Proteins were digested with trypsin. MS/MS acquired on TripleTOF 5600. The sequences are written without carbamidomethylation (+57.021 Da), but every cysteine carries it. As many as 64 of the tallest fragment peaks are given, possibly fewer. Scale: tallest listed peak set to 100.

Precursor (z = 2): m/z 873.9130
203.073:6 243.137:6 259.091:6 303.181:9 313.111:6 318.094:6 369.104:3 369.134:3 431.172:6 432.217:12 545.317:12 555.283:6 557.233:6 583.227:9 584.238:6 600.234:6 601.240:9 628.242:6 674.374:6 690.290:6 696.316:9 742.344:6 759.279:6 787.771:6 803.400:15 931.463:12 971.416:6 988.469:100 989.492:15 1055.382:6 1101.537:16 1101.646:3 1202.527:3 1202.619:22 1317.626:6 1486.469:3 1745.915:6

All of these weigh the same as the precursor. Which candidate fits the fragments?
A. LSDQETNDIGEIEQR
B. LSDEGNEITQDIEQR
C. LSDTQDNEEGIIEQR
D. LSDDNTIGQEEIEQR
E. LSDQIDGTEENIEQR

Option D, LSDDNTIGQEEIEQR. Matched b and y ion counts: 3 for A, 3 for B, 3 for C, 9 for D and 3 for E.

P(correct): 0.99
What each peak is: 988.47: y8, 1202.62: y10, 1101.54: y9, 803.40: y6, 432.22: y3, 545.32: y4, 931.46: y7, 303.18: y2, 243.14: int(EI), 318.09: int(SDD), 431.17: b4, 742.34: b7-NH3, 1202.53: b11